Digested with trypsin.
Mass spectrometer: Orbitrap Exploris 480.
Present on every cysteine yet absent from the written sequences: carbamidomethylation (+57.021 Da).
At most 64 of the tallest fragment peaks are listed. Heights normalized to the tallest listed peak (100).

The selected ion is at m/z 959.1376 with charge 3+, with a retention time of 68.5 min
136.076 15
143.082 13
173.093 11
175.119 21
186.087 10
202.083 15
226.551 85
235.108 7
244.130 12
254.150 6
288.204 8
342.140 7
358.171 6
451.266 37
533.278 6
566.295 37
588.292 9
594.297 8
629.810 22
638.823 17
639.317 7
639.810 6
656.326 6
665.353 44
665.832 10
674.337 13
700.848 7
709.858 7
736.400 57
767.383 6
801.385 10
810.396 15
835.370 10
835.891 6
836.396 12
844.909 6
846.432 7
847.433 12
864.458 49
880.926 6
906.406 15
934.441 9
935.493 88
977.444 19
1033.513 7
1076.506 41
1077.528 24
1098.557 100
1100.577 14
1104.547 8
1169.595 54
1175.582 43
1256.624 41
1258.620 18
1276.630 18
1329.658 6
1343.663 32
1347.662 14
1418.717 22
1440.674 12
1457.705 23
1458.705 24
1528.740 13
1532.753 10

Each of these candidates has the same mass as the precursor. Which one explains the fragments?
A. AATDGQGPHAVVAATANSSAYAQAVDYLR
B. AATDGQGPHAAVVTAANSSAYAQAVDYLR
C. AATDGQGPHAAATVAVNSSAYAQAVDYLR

B - AATDGQGPHAAVVTAANSSAYAQAVDYLR. Series b and y, matched ions: 27 for A, 30 for B and 22 for C.

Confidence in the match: 99%
Ions assigned:
175.119	y1
288.204	y2
451.266	y3
566.295	y4
665.353	y5
736.400	y6
864.458	y7
935.493	y8
1098.557	y9
1169.595	y10
1256.624	y11
1343.663	y12
1457.705	y13
1528.740	y14
143.082	b2
244.130	b3
835.370	b9
906.406	b10
977.444	b11
1076.506	b12
1175.582	b13
588.292	b13++
1276.630	b14
638.823	b14++
1347.662	b15
674.337	b15++
1418.717	b16
709.858	b16++
1532.753	b17
810.396	b18++
847.433	y7-NH3
1440.674	y13-NH3
1258.620	b14-H2O
629.810	b14-H2O++
1329.658	b15-H2O
665.832	b15-NH3++
700.848	b16-H2O++
801.385	b18-H2O++
844.909	b19-H2O++
880.926	b20-NH3++
173.093	internal AT
186.087	internal GQ
202.083	internal NS
235.108	internal AY
358.171	internal TAAN
136.076	Y immonium
1458.705	y13 M+1